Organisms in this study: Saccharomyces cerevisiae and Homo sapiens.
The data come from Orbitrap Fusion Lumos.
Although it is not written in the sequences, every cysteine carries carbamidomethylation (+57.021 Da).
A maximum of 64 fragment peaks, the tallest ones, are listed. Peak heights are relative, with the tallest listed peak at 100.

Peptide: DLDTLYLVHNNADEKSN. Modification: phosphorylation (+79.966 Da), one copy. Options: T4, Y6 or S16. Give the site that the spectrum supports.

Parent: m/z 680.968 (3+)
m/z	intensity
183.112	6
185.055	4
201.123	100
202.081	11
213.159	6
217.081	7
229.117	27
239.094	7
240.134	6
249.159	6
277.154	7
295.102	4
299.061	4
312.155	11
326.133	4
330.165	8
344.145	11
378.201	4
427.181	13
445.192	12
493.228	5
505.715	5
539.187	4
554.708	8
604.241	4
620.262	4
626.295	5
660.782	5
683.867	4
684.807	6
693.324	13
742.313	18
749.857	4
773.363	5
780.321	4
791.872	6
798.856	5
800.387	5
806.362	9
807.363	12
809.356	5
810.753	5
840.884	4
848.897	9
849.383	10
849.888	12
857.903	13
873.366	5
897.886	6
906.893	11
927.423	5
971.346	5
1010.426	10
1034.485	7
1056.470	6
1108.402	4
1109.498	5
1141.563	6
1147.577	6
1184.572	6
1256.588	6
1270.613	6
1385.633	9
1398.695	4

There is a fit between y9++ at 554.708, y11++ at 660.782 and y8 at 971.346 and S16, and none between y9++ at 554.708, y11++ at 660.782 and y8 at 971.346 and Y6. When tested against b4 at 445.192, y9++ at 554.708 and y12++ at 742.313, the placement at S16 holds and the placement at T4 does not. Assigned site S16: DLDTLYLVHNNADEKS[+79.9663]N.

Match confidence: confident
Ions assigned: 201.123 a2; 202.081 y2-H3PO4; 213.159 internal-LV; 217.081 internal-DT; 229.117 b2; 249.159 internal-LY-CO; 277.154 internal-LY; 312.155 internal-LDT-H2O; 326.133 b3-H2O; 330.165 internal-LDT; 344.145 b3; 378.201 internal-TLY; 427.181 b4-H2O; 445.192 b4; 493.228 internal-DTLY; 505.715 y9-H3PO4++; 539.187 y4-H2O; 554.708 y9++; 604.241 y10++; 660.782 y11++; 693.324 y12-H3PO4++; 742.313 y12++; 798.856 y13++; 800.387 y14-H3PO4++; 849.383 y14++; 849.888 y14++ M+1; 857.903 y15-H3PO4++; 873.366 y8-H3PO4; 897.886 y15-H2O++; 906.893 y15++; 971.346 y8; 1010.426 y9-H3PO4; 1108.402 y9; 1109.498 y10-H3PO4; 1385.633 y12-H3PO4